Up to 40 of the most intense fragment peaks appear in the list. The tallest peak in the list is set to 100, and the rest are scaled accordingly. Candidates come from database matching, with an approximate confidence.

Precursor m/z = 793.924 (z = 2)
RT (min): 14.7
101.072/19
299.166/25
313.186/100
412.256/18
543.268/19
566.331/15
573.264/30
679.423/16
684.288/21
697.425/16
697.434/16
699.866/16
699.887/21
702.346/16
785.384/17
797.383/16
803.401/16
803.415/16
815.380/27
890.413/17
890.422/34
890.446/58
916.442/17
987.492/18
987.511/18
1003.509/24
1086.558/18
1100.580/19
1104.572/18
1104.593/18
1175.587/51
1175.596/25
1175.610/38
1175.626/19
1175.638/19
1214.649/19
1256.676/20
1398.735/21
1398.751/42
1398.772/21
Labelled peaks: {"y8": 803.401, "y9": 890.422, "y10": 1003.509, "y11": 1104.572, "y12": 1175.587, "b3": 313.186, "b4": 412.256, "b7": 697.425, "b14": 1398.735, "b14^2": 699.866, "y5-H2O": 543.268, "y11-H2O": 1086.558, "b6-H2O": 566.331, "b7-H2O": 679.423, "immonium Q": 101.072}
Proposed sequence: IAQVATISANGDKEIG (90%)
Calculated mass: 1585.8312 Da
Intensity explained: 41%
Bonds covered: 7 of 15
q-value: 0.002
Protein: 60 kDa heat shock protein, mitochondrial (HSPD1, P10809)
Residues: 168-183
Observed mass: 1585.833 Da

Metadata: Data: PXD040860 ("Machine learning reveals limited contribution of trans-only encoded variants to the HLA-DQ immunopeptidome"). The sample was prepared from Homo sapiens. Experimental condition: run type: fraction series; strain: IHW09093; material: HLA-homozygous B lymphoblastoid cells; medium: RPMI with 15% fetal bovine serum and sodium pyruvate; extract: HLA-DQ-bound peptides (SPVL3 antibody affinity eluate); fraction: RP-HPLC fraction 18. Undigested sample; no protease applied. Acquisition was done on TripleTOF 5600.